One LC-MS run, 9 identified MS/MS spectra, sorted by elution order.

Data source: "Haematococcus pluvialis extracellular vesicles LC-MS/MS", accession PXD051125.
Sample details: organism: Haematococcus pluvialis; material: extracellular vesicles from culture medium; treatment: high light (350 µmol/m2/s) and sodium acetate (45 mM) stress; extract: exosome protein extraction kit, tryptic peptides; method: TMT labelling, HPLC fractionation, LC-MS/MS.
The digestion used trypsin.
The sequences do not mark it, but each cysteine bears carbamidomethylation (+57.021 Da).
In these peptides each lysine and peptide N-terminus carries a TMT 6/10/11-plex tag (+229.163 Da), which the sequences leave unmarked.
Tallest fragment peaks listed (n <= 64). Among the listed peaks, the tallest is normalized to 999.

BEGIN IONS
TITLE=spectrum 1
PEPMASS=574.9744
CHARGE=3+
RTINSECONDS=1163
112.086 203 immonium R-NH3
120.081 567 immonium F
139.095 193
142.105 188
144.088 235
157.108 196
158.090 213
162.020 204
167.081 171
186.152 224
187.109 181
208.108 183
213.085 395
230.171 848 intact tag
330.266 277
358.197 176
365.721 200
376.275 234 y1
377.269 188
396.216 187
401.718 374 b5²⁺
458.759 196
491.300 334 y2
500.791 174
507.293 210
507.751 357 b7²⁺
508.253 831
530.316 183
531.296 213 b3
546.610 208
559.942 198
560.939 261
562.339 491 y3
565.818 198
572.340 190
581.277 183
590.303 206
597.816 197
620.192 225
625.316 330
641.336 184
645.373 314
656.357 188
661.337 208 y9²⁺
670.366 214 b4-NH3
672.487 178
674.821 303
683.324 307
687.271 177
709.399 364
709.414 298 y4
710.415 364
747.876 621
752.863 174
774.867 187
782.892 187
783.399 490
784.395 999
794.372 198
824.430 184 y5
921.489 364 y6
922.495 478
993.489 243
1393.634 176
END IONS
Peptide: ATERDPDFADK, confident, 99%

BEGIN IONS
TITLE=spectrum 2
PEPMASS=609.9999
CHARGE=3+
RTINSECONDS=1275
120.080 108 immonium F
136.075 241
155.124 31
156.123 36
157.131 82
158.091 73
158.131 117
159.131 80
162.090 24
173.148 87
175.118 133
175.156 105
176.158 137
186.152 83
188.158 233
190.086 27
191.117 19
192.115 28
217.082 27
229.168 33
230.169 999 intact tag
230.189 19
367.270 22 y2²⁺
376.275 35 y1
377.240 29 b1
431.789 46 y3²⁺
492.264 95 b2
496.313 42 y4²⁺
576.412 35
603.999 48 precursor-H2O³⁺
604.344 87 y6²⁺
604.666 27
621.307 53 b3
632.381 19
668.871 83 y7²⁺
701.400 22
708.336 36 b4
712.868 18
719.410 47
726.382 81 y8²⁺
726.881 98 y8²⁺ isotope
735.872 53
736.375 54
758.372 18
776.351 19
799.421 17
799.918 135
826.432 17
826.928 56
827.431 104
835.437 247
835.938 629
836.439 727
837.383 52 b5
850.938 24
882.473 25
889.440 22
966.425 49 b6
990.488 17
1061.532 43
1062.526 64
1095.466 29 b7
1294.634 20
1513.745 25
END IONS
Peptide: FDESEEEKK, confident, 99%

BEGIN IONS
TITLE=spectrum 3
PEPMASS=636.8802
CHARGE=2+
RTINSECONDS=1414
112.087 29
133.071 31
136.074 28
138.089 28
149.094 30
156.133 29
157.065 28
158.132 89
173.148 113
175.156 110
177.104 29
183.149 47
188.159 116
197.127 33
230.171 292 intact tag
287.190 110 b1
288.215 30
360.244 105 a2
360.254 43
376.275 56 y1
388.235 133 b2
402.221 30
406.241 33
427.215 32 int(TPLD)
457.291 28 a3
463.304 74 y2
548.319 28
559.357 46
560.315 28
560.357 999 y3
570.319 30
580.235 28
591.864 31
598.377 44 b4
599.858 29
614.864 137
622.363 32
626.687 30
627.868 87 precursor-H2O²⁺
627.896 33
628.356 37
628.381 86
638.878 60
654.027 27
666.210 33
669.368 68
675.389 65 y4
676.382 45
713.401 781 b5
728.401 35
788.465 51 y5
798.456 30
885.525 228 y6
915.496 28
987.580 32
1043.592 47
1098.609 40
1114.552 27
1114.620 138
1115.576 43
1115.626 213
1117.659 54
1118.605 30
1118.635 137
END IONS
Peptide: GTPLDPSK, confident, 99%

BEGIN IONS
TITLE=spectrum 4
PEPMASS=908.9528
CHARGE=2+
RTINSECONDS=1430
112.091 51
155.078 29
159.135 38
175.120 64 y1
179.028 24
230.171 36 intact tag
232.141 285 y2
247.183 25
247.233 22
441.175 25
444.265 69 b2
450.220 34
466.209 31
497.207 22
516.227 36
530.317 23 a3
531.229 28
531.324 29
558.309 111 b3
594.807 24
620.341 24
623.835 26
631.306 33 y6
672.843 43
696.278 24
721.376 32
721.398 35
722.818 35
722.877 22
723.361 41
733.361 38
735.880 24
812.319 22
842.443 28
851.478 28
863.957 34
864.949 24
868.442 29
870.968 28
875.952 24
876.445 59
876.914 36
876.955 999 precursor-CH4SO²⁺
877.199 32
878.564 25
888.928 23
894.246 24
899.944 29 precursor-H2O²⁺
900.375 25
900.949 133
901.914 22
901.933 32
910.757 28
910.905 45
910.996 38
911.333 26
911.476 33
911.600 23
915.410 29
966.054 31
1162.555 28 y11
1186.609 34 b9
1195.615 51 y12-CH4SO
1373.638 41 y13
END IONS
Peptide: DVNPGEM(+15.99)VVVGQDGR, fairly confident, 90%

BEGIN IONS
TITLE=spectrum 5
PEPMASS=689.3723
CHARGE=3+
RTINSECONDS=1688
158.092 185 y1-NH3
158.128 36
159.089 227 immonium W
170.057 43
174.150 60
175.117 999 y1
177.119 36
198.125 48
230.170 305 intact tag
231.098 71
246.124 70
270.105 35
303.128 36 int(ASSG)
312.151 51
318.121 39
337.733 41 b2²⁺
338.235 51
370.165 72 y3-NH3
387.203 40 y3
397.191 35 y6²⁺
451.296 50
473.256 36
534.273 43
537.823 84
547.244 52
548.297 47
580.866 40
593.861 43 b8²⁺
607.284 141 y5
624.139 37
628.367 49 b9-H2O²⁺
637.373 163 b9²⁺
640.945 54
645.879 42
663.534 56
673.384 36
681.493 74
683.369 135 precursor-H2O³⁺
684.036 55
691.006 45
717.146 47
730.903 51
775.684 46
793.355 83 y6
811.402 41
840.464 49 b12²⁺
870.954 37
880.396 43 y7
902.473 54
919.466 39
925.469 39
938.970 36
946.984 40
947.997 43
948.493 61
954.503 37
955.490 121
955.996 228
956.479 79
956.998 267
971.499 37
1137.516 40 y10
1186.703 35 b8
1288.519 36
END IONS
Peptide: SKPASSGISWYGPDR, confident, 99%

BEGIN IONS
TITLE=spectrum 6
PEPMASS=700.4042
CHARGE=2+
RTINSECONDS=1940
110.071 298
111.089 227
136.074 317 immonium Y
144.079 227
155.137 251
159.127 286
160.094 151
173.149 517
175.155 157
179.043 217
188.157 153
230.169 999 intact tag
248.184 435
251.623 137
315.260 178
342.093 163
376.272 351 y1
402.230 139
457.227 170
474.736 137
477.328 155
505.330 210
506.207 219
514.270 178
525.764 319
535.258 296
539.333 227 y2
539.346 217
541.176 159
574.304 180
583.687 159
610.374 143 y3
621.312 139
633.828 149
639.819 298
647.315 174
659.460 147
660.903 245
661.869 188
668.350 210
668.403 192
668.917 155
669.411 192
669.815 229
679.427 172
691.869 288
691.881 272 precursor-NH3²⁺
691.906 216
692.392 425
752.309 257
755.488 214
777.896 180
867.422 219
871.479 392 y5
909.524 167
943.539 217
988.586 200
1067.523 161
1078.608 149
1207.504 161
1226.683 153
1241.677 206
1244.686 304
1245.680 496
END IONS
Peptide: VEANFAYK, fairly confident, 90%

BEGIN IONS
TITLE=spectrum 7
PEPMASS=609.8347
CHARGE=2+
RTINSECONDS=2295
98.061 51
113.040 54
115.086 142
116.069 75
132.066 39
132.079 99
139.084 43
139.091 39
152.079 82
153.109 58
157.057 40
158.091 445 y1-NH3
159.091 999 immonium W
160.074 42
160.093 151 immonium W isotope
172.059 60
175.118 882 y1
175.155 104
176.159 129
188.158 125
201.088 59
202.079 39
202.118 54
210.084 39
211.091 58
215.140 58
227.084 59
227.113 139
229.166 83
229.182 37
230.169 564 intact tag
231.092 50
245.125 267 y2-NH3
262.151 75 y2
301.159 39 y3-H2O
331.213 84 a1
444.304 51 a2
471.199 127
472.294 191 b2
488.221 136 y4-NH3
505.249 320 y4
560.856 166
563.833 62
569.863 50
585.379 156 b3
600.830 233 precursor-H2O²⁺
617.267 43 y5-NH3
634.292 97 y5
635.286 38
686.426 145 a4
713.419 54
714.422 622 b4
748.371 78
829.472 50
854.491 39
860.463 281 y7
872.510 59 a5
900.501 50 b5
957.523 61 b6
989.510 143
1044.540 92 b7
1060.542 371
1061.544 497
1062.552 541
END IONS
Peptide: ELLEWGSR, confident, 99%

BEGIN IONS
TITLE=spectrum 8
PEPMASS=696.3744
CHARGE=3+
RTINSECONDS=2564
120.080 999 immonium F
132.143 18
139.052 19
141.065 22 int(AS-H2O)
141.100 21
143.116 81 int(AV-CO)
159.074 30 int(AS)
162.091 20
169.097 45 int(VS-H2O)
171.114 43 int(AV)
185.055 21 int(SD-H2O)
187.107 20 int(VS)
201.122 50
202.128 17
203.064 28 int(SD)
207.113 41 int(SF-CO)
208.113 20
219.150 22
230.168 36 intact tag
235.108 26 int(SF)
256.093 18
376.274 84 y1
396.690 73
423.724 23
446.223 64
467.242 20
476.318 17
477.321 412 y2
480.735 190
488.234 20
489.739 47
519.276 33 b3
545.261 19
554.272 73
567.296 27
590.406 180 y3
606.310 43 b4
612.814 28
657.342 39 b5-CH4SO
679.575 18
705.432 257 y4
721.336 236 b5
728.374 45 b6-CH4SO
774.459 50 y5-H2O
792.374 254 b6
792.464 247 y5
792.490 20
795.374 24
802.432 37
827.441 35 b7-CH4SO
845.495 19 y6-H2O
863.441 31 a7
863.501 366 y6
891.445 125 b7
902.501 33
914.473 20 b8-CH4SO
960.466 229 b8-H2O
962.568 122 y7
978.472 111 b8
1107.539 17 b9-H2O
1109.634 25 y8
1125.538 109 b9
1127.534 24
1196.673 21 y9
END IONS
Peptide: AM(+15.99)ASDAVSFVASDITK, confident, 99%

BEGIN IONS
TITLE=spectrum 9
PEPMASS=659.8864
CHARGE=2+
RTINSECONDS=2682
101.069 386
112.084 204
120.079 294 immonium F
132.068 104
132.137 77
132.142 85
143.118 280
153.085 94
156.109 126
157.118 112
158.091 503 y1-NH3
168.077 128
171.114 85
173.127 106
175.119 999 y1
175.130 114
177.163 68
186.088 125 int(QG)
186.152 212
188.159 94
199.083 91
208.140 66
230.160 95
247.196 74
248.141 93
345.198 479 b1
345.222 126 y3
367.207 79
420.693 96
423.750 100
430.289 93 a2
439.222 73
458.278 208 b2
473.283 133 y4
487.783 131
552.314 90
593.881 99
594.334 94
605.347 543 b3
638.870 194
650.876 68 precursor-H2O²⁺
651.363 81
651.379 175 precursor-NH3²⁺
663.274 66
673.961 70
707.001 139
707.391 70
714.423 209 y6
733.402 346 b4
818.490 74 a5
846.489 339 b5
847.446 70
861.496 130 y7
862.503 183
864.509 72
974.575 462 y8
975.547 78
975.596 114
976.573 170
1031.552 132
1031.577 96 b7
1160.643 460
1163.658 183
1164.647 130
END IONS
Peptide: DLFQLQGLR, confident, 99%